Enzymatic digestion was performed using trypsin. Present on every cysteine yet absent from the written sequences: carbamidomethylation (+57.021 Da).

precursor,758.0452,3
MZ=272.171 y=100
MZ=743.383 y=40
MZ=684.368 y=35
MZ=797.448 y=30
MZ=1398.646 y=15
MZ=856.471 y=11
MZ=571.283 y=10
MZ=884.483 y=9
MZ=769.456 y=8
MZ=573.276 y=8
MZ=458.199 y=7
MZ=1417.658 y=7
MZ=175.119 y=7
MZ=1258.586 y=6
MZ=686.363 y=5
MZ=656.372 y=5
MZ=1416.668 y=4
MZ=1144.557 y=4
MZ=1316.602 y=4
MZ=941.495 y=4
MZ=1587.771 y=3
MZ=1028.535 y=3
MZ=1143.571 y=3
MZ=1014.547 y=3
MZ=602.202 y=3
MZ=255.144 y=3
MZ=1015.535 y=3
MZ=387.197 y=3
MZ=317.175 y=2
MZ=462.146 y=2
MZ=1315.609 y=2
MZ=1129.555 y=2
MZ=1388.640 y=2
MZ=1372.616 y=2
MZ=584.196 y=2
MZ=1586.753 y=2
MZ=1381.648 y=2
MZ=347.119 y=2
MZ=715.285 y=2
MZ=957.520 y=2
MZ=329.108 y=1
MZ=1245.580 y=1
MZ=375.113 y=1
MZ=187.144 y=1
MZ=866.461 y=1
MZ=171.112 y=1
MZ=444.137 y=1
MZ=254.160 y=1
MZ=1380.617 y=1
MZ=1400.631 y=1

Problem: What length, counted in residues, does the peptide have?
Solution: 21 residues long.

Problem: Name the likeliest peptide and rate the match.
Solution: RGEDLIISGSDDGTIGIWDPR (very high)

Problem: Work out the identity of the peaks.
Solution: y1 175.119 | y2 272.171 | y3 387.197 | y4 573.276 | y5 686.363 | y6 743.383 | y7 856.471 | y8 957.520 | y9 1014.547 | y10 1129.555 | y13 1388.640 | b4 458.199 | b5 571.283 | b6 684.368 | b7 797.448 | b8 884.483 | b9 941.495 | b10 1028.535 | b11 1143.571 | b12 1258.586 | b13 1315.609 | b14 1416.668 | b16 1586.753 | y2-H2O 254.160 | y2-NH3 255.144 | b8-H2O 866.461 | b14-H2O 1398.646 | a6 656.372 | a7 769.456 | int(IG) 171.112 | int(SGSD) 347.119 | int(GSDD) 375.113

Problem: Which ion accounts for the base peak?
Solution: The ion y2 accounts for m/z 272.171: the last 2 residues (PR), charge 1+.